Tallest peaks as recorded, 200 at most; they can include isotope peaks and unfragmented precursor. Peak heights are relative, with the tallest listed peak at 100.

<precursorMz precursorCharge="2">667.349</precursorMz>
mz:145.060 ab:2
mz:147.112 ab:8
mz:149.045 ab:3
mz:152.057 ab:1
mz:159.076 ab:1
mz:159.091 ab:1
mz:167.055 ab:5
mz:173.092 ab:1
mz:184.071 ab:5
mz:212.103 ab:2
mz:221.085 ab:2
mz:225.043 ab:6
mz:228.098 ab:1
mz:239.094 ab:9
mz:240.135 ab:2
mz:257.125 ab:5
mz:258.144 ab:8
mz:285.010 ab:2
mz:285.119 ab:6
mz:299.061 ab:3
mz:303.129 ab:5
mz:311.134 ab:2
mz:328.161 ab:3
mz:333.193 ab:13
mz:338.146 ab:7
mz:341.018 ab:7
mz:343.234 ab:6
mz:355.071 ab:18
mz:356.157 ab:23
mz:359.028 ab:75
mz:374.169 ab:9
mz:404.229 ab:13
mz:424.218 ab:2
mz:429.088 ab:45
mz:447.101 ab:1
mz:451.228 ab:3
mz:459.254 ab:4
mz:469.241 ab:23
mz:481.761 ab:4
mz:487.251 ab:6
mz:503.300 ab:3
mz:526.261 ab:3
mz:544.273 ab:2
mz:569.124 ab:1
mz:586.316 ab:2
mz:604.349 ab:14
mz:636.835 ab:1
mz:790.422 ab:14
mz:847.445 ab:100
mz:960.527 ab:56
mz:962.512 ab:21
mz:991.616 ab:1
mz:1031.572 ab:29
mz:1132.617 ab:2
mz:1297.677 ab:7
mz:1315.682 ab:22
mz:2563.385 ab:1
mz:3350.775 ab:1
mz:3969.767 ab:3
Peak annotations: 147.112 = y1+, 790.422 = y6+, 847.445 = y7+, 960.527 = y8+, 374.169 = b3+, 487.251 = b4+, 544.273 = b5+, 258.144 = y2-H2O+, 356.157 = b3-H2O+, 469.241 = b4-H2O+, 526.261 = b5-H2O+, 459.254 = a4+
Match: TR[Deamidated]DIGRVQMEK - 35%
Precursor neutral mass: 1332.683 Da

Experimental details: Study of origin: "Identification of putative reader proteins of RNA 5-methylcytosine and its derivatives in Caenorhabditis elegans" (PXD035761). Taxon: Caenorhabditis elegans. Recorded for this sample: material: whole worm lysate, RNA bait pulldown; time: gravid adult; medium: NGM plates with E. coli HB101. Proteins were cut into peptides with trypsin. Instrument = Q Exactive. Fragment m/z values are singly charged equivalents where a charge could be assigned, and as recorded otherwise.